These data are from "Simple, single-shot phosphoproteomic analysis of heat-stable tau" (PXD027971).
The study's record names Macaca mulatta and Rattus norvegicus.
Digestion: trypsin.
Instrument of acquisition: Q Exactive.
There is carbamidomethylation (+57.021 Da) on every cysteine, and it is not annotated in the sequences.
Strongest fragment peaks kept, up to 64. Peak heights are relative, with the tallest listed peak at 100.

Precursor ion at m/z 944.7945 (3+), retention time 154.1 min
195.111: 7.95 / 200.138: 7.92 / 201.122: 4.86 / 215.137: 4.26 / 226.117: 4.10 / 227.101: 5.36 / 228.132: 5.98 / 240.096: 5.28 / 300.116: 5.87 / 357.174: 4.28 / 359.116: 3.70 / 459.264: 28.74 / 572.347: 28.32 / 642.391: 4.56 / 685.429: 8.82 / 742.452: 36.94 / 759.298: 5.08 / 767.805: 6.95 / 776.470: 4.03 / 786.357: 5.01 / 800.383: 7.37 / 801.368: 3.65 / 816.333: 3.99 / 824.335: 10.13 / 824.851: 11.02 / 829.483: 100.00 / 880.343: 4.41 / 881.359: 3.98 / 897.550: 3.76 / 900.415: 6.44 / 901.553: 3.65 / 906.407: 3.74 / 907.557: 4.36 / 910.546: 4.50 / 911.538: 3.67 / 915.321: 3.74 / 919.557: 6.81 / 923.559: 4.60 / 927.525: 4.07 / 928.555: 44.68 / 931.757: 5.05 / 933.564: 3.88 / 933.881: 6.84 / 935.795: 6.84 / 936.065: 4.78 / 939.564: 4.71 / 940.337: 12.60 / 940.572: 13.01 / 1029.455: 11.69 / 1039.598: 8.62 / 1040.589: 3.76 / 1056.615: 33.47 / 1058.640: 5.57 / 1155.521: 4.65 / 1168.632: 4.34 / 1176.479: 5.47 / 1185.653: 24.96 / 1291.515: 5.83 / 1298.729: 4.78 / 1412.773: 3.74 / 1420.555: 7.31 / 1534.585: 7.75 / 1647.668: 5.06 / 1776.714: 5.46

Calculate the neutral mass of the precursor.
The calculation (m/z − 1.00728) × 3 returns 2831.362 Da.

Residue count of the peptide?
25 residues in total.

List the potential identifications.
1. VTNDARENEM[+15.9949]DENLEQVSGIIGNLR (fairly confident)

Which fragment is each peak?
| m/z | ion |
|---|---|
| 459.264 | y4 |
| 572.347 | y5 |
| 685.429 | y6 |
| 742.452 | y7 |
| 829.483 | y8 |
| 928.555 | y9 |
| 1056.615 | y10 |
| 1185.653 | y11 |
| 1298.729 | y12 |
| 1412.773 | y13 |
| 201.122 | b2 |
| 786.357 | b7 |
| 900.415 | b8 |
| 1029.455 | b9 |
| 1176.479 | b10 |
| 1291.515 | b11 |
| 1420.555 | b12 |
| 1534.585 | b13 |
| 767.805 | b13++ |
| 1647.668 | b14 |
| 824.335 | b14++ |
| 1776.714 | b15 |
| 910.546 | y9-H2O |
| 911.538 | y9-NH3 |
| 1039.598 | y10-NH3 |
| 1168.632 | y11-NH3 |
| 759.298 | b13-NH3++ |
| 880.343 | b15-NH3++ |
| 200.138 | internal NL-CO |
| 228.132 | internal NL |
| 357.174 | internal ENL |
| 359.116 | internal DEN |

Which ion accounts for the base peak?
The peak at m/z 829.483 belongs to y8, i.e. the last 8 residues (SGIIGNLR), charge 1+.

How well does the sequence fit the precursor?
With a calculated m/z of 944.7858, the error comes to +9.2 ppm.

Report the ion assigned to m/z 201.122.
It is b2 at m/z 201.122: the first 2 residues (VT), charge 1+.